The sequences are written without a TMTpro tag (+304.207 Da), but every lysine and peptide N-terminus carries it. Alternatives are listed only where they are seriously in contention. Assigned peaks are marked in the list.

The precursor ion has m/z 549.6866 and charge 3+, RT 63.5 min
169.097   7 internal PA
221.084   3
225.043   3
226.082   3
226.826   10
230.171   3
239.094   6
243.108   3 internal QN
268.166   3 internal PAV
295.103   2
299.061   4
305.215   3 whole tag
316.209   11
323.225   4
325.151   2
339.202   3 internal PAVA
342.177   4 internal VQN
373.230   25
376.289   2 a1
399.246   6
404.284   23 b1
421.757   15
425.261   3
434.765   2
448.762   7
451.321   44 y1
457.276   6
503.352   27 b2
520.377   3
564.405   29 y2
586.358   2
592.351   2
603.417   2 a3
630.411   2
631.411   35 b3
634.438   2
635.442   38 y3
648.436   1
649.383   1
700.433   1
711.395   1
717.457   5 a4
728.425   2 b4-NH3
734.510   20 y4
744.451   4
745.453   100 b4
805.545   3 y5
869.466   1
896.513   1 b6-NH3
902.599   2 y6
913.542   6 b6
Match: VVQNPAVAIK
Posterior probability: 0.99
Modified residues: only the fixed ones; Calculated monoisotopic mass: 1646.0376 Da; Error: +0.2 ppm; Share of listed intensity explained: 73%; Observed mass: 1646.038 Da; Residues whose order the peaks leave open: none

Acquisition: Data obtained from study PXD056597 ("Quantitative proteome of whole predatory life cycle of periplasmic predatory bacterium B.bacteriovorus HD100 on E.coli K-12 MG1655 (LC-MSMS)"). Biological source: Bdellovibrio bacteriovorus HD100. Recorded for this sample: strain: HD100 and K-12 MG1655; material: cell pellet; genotype: wild type; medium: Ca/HEPES buffer. Digest: trypsin. The instrument in this experiment was Orbitrap Fusion Lumos.